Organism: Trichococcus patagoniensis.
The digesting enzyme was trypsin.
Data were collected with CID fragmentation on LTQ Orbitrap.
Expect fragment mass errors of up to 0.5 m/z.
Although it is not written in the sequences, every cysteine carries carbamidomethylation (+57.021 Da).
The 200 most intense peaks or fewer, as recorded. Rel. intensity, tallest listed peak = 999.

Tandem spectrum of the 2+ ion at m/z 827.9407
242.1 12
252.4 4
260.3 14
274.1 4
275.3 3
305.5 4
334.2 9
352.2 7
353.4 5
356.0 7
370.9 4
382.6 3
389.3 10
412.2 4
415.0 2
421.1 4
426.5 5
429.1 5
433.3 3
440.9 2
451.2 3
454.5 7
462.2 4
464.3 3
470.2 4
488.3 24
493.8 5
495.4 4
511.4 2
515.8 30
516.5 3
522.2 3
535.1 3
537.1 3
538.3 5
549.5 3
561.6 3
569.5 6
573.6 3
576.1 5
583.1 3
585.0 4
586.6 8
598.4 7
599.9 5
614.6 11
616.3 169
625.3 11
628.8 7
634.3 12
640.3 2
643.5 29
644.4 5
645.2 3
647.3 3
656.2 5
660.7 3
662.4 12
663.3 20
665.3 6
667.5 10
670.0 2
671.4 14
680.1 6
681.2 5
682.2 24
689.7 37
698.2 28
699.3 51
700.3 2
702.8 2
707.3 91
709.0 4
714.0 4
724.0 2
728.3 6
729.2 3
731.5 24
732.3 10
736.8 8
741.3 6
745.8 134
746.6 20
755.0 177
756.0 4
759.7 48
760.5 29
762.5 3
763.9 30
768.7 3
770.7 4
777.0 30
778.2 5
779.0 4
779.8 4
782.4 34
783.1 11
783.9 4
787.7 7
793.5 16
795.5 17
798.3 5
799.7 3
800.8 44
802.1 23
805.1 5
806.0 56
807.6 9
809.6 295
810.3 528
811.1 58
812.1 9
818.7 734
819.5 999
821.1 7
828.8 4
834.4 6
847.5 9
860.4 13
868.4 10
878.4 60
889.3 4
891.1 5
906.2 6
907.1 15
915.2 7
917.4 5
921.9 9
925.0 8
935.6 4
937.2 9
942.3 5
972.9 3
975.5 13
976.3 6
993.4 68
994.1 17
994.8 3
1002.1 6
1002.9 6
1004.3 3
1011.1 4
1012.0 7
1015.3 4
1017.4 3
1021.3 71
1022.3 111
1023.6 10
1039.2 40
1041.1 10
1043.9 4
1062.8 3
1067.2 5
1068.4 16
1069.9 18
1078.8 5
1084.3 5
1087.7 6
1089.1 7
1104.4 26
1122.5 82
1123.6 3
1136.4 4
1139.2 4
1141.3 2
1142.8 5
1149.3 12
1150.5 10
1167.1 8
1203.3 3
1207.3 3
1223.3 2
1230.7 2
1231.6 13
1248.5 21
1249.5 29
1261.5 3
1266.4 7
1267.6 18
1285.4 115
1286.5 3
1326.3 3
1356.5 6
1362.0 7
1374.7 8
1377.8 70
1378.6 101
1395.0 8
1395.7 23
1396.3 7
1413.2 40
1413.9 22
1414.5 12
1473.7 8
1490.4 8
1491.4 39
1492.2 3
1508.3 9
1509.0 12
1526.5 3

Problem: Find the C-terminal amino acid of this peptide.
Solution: Lysine (K)

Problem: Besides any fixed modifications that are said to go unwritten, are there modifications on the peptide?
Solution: No modification to report.

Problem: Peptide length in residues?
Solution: 13 residues in total.

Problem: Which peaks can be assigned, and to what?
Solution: {"488.3": "y4", "616.3": "y5 +K", "731.5": "y6 +D", "878.4": "y7 +F", "993.4": "y8 +D", "1122.5": "y9 +E", "1285.4": "y10 +Y", "643.5": "y10^2+", "707.3": "y11^2+ +K", "763.9": "y12^2+ +I", "1039.2": "b8", "1104.4": "y9-H2O", "1021.3": "b8-H2O", "1022.3": "b8-NH3", "1248.5": "b10-H2O", "1249.5": "b10-NH3", "1378.6": "b11-NH3", "745.8": "b12-H2O^2+", "755.0": "b12^2+ or y12-H2O^2+", "818.7": "precursor-H2O^2+", "732.3": "y6 isotope", "1123.6": "y9 isotope", "1286.5": "y10 isotope"}

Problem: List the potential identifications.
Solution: QIKYEDFDKVELK
Reliability: 0.99